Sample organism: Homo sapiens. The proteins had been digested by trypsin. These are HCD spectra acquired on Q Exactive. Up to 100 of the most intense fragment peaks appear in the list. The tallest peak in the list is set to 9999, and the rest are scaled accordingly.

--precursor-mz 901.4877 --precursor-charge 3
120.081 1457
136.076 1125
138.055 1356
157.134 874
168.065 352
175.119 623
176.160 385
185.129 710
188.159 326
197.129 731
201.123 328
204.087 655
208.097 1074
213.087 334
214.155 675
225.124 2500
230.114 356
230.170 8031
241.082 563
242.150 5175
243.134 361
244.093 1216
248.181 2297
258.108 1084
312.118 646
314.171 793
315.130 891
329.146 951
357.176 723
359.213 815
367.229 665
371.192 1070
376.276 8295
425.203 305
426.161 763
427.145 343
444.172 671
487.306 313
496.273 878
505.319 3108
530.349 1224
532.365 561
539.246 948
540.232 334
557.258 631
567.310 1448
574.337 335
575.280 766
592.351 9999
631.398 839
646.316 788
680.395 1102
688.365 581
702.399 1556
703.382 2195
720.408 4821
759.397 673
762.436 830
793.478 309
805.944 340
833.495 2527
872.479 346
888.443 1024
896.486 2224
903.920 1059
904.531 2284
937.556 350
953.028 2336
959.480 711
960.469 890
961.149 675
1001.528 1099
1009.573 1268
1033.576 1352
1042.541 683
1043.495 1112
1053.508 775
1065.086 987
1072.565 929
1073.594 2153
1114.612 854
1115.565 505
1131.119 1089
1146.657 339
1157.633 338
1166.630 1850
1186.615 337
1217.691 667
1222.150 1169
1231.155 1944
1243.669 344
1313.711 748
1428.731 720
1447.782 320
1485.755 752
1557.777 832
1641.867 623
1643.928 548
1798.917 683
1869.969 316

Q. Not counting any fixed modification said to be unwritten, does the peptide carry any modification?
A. Yes, the peptide has a TMT 6/10/11-plex tag on K22.

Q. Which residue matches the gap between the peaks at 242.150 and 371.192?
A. The spacing of 129.042 matches glutamate (E), whose residue mass is 129.043.

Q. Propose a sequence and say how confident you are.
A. LQEADQLLSTRTEALEALQSEK[TMT6plex] (0.99)

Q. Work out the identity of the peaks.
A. 592.351 is y3, 376.276 is y1, 230.170 is whole tag, 242.150 is b2, 720.408 is y4, 505.319 is y2, 833.495 is y5, 225.124 is b2-NH3, 953.028 is y15²⁺, 904.531 is y6, 896.486 is y14²⁺, 703.382 is y4-NH3, 1073.594 is y17²⁺, 1231.155 is y20²⁺, 1166.630 is y19²⁺, 702.399 is y4-H2O, 1033.576 is y7, 1009.573 is y16²⁺, 244.093 is internal-DQ, 1222.150 is y20-H2O²⁺, 1131.119 is y18²⁺, 258.108 is internal-QE, 371.192 is b3, 1065.086 is y17-NH3²⁺, 329.146 is internal-QEA, 539.246 is b5-H2O, 315.130 is internal-ADQ, 157.134 is internal-AL-CO, 314.171 is internal-EAL, 1485.755 is b13, 357.176 is internal-DQL, 185.129 is internal-AL, 1798.917 is b16, 214.155 is a2, 444.172 is internal-QEAD, 1217.691 is y9, 557.258 is b5, 243.134 is internal-LE, 230.114 is internal-QE-CO, 1146.657 is y8, 1157.633 is y19-H2O²⁺, 574.337 is y3-H2O, 540.232 is b5-NH3, 201.123 is internal-LS, 1447.782 is y11, 1869.969 is b17, 487.306 is y2-H2O, 425.203 is b4-NH3

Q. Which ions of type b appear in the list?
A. b2, b3, b5, b13, b16 and b17.